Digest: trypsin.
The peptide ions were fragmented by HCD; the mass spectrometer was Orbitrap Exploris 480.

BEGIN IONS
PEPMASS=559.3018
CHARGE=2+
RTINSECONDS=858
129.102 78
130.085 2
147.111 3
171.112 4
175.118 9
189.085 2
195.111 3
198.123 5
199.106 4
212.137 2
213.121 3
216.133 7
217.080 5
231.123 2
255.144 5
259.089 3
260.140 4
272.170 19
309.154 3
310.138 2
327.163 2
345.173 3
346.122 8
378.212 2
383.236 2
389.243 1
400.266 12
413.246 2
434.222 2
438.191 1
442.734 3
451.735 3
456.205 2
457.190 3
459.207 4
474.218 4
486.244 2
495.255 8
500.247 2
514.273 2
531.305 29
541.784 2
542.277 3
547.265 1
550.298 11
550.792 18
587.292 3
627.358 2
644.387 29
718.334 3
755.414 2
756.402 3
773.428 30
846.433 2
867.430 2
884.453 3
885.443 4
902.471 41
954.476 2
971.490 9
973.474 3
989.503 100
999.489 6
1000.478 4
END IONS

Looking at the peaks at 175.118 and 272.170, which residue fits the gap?
Taking the difference yields 97.052, in agreement with proline (P), residue mass 97.053.

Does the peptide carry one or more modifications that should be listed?
No, there is none to report.

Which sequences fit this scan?
- KSEEIMKPR (prob. 0.99)

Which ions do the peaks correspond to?
m/z 175.118: y1
m/z 272.170: y2
m/z 400.266: y3
m/z 531.305: y4
m/z 644.387: y5
m/z 773.428: y6
m/z 902.471: y7
m/z 451.735: y7 2+
m/z 989.503: y8
m/z 495.255: y8 2+
m/z 216.133: b2
m/z 345.173: b3
m/z 474.218: b4
m/z 718.334: b6
m/z 846.433: b7
m/z 255.144: y2-NH3
m/z 383.236: y3-NH3
m/z 514.273: y4-NH3
m/z 627.358: y5-NH3
m/z 755.414: y6-H2O
m/z 756.402: y6-NH3
m/z 378.212: y6-H2O 2+
m/z 884.453: y7-H2O
m/z 885.443: y7-NH3
m/z 442.734: y7-H2O 2+
m/z 971.490: y8-H2O
m/z 198.123: b2-H2O
m/z 199.106: b2-NH3
m/z 327.163: b3-H2O
m/z 456.205: b4-H2O
m/z 457.190: b4-NH3
m/z 550.298: precursor-H2O 2+
m/z 550.792: precursor-NH3 2+
m/z 189.085: int(SE-CO)
m/z 217.080: int(SE)
m/z 259.089: int(EE)
m/z 260.140: int(MK)
m/z 346.122: int(SEE)
m/z 459.207: int(SEEI)

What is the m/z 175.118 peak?
The peak at m/z 175.118 is assigned to y1, which represents the last residue (R), charge 1+.

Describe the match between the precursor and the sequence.
Calculation gives m/z 559.3053, hence an error of -6.3 ppm.